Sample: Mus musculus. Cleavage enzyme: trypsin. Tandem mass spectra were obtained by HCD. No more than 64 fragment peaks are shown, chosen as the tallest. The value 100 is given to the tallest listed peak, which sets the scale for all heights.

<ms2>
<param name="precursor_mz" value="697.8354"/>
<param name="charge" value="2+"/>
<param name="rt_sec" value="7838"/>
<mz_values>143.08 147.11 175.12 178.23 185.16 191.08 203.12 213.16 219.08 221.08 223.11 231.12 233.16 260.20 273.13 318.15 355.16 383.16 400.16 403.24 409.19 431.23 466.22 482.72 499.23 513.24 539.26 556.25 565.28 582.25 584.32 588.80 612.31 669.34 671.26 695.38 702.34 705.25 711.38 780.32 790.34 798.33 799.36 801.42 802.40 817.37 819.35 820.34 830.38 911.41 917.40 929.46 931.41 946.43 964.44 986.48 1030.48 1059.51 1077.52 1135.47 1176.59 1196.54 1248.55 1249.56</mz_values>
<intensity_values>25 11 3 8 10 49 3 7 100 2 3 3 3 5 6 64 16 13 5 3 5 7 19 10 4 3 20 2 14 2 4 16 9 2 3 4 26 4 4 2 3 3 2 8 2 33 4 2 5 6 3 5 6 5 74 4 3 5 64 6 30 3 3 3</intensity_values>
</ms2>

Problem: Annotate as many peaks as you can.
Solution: y1 (147.11), y2 (260.20), y3 (409.19), y4 (466.22), y5 (565.28), y6 (702.34), y7 (817.37), y8 (964.44), y8++ (482.72), y9 (1077.52), y9++ (539.26), y10 (1176.59), y10++ (588.80), b2 (219.08), b3 (318.15), b4 (431.23), b7 (830.38), b8 (929.46), b9 (986.48), b10 (1135.47), b11 (1248.55), y7-H2O (799.36), y8-H2O (946.43), y9-H2O (1059.51), a2 (191.08), a4 (403.24), int. VL-CO (185.16), int. MV-CO (203.12), int. VL (213.16), int. MV (231.12), int. FDH (400.16), int. FDHV (499.23), int. LFDH (513.24), b11 isotope (1249.56)

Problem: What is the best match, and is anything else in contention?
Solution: SMVLFDHVGC[Methylthio]LK
Probability correct: 99%

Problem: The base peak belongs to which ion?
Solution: m/z 219.08 is assigned as b2, that is, the first 2 residues (SM), charge 1+.